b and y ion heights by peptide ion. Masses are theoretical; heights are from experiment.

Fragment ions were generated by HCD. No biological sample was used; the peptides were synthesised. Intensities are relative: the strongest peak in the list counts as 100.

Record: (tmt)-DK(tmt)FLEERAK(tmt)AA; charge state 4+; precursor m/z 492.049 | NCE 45
161.09 8.0 = y2
345.20 62.0 = b1
351.73 39.0 = b2^2+
373.25 41.0 = y5^2+
425.27 77.0 = b3^2+
437.77 100.0 = y6^2+
459.60 10.0 = b7^3+
481.81 77.0 = b4^2+
502.29 15.0 = y7^2+
518.35 49.0 = y3
541.00 24.0 = y10^3+
546.33 87.0 = b5^2+
558.83 12.0 = y8^2+
589.39 46.0 = y4
610.85 30.0 = b6^2+
632.37 16.0 = y9^2+
724.42 14.0 = b8^2+

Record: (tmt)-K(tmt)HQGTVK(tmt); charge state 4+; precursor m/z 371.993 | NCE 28
238.18 2.0 = y2^2+
242.17 7.0 = b2^3+
284.85 16.0 = b3^3+
294.22 16.0 = b1^2+
303.86 24.0 = b4^3+
337.54 3.0 = b5^3+
362.75 79.0 = b2^2+
376.28 100.0 = y1
426.78 15.0 = b3^2+
455.29 19.0 = b4^2+
475.34 36.0 = y2
505.81 14.0 = b5^2+
555.35 1.0 = b6^2+
576.39 10.0 = y3
587.43 4.0 = b1
633.41 8.0 = y4

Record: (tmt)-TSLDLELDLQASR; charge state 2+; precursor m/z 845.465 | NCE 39
175.12 38.0 = y1
262.15 8.0 = y2
331.22 22.0 = b1
333.19 10.0 = y3
418.25 24.0 = b2
461.25 7.0 = y4
531.33 11.0 = b3
574.33 100.0 = y5
646.36 84.0 = b4
689.36 8.0 = y6
759.45 24.0 = b5
802.44 14.0 = y7
888.49 42.0 = b6
931.48 6.0 = y8
1001.57 5.0 = b7
1044.57 36.0 = y9
1116.60 36.0 = b8
1159.60 8.0 = y10
1229.68 3.0 = b9
1272.68 4.0 = y11
1357.74 1.0 = b10
1359.71 7.0 = y12

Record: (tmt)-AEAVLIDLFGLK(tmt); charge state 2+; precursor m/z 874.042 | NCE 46
301.21 33.0 = b1
376.28 30.0 = y1
430.25 92.0 = b2
489.36 8.0 = y2
501.29 100.0 = b3
546.38 17.0 = y3
600.36 73.0 = b4
693.45 9.0 = y4
713.44 34.0 = b5
806.53 7.0 = y5
826.52 6.0 = b6
921.56 3.0 = y6
941.55 23.0 = b7
1034.64 2.0 = y7
1054.63 2.0 = b8
1147.73 1.0 = y8

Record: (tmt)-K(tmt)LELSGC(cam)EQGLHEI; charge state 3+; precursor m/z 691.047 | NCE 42
132.10 6.0 = y1
261.14 2.0 = y2
294.22 19.0 = b1^2+
350.76 18.0 = b2^2+
398.20 37.0 = y3
415.28 86.0 = b3^2+
471.82 41.0 = b4^2+
515.34 42.0 = b5^2+
543.85 56.0 = b6^2+
587.43 28.0 = b1
623.87 99.0 = b7^2+
688.39 100.0 = b8^2+
700.51 8.0 = b2
752.42 75.0 = b9^2+
780.93 69.0 = b10^2+
829.55 22.0 = b3
837.47 5.0 = b11^2+
942.64 11.0 = b4
1029.67 9.0 = b5
1086.69 10.0 = b6
1246.72 6.0 = b7
1375.77 8.0 = b8

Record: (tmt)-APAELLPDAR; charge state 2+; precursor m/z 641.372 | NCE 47
175.12 37.0 = y1
246.16 100.0 = y2
301.21 33.0 = b1
361.18 2.0 = y3
398.26 2.0 = b2
458.24 9.0 = y4
469.30 10.0 = b3
571.32 4.0 = y5
598.34 36.0 = b4
684.40 5.0 = y6
711.42 10.0 = b5
813.45 1.0 = y7
824.51 1.0 = b6
884.48 2.0 = y8
981.54 4.0 = y9

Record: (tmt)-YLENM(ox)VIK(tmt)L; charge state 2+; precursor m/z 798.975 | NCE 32
393.23 100.0 = b1
489.36 73.0 = y2
506.32 55.0 = b2
602.44 45.0 = y3
602.86 2.0 = y8^2+
635.36 55.0 = b3
733.43 87.0 = b8^2+
749.40 28.0 = b4
848.55 5.0 = y5
896.44 10.0 = b5
962.59 13.0 = y6
995.51 12.0 = b6
1091.63 12.0 = y7
1108.59 14.0 = b7
1204.72 13.0 = y8

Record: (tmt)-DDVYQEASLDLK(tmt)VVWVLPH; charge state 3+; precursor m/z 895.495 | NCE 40
156.08 100.0 = y1
253.13 80.0 = y2
345.20 13.0 = b1
366.21 3.0 = y3
460.22 59.0 = b2
559.29 36.0 = b3
722.36 32.0 = b4
850.41 26.0 = b5
918.49 56.0 = b12^2+
968.03 44.0 = b13^2+
979.46 25.0 = b6
1017.56 45.0 = b14^2+
1050.49 12.0 = b7
1110.60 10.0 = b15^2+
1137.53 10.0 = b8
1160.14 4.0 = b16^2+
1365.64 17.0 = b10
1478.72 5.0 = b11

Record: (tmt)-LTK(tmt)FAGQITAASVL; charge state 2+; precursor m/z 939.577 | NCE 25
231.17 3.0 = y2
343.25 3.0 = b1
389.24 1.5 = y4
561.32 1.5 = y6
602.88 10.6 = b7^2+
659.42 21.2 = b8^2+
709.94 31.8 = b9^2+
745.46 53.0 = b10^2+
780.98 97.0 = b11^2+
801.56 3.0 = b3
824.50 100.0 = b12^2+
874.03 40.9 = b13^2+
1019.67 3.0 = b5
1204.75 3.0 = b7
1317.83 4.5 = b8
1418.88 3.0 = b9

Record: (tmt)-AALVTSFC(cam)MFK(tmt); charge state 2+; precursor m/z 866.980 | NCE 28
301.21 44.0 = b1
372.24 53.0 = b2
376.28 46.0 = y1
485.33 78.0 = b3
523.34 22.0 = y2
584.40 100.0 = b4
654.38 15.0 = y3
685.44 40.0 = b5
772.48 19.0 = b6
814.42 29.0 = y4
919.55 12.0 = b7
961.48 18.0 = y5
1048.52 28.0 = y6
1079.58 6.0 = b8
1149.56 53.0 = y7
1210.62 7.0 = b9
1248.63 27.0 = y8
1357.68 9.0 = b10
1361.72 15.0 = y9
1432.75 13.0 = y10

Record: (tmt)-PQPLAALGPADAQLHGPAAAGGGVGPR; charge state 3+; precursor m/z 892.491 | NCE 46
175.12 9.0 = y1
243.15 6.0 = y5^2+
272.17 8.0 = y2
300.17 3.0 = y7^2+
327.22 4.0 = b1
329.19 10.0 = y3
371.20 2.0 = y9^2+
455.28 100.0 = b2
485.28 4.0 = y5
542.30 5.0 = y6
552.33 7.0 = b3
599.33 9.0 = y7
665.42 35.0 = b4
670.36 11.0 = y8
736.46 55.0 = b5
741.40 9.0 = y9
807.49 59.0 = b6
812.44 6.0 = y10
909.49 23.0 = y11
920.58 20.0 = b7
966.51 37.0 = y12
977.60 21.0 = b8
1103.57 12.0 = y13
1216.65 3.0 = y14
1260.71 4.0 = b11
1415.75 2.0 = y16

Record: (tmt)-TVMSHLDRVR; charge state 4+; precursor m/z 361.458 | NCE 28
175.12 17.0 = y1
215.65 8.0 = y3^2+
265.82 14.0 = y6^3+
273.16 3.0 = y4^2+
274.19 2.0 = y2
294.83 10.0 = y7^3+
329.70 30.0 = y5^2+
331.22 31.0 = b1
338.51 7.0 = y8^3+
390.55 2.0 = b8^3+
398.23 37.0 = y6^2+
430.29 73.0 = y3
441.75 100.0 = y7^2+
507.27 31.0 = y8^2+
556.80 2.0 = y9^2+
561.33 10.0 = b3
648.36 5.0 = b4
658.40 2.0 = y5

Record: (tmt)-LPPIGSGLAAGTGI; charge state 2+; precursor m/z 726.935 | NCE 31
132.10 9.7 = y1
189.12 37.1 = y2
290.17 29.0 = y3
343.25 93.6 = b1
347.19 16.1 = y4
418.23 24.2 = y5
440.31 9.7 = b2
489.27 11.3 = y6
650.44 61.3 = b4
707.47 19.4 = b5
794.50 17.7 = b6
851.52 100.0 = b7
964.60 54.8 = b8
1035.64 77.4 = b9
1106.68 53.2 = b10
1110.62 11.3 = y13
1163.70 16.1 = b11
1264.75 1.6 = b12
1321.77 1.6 = b13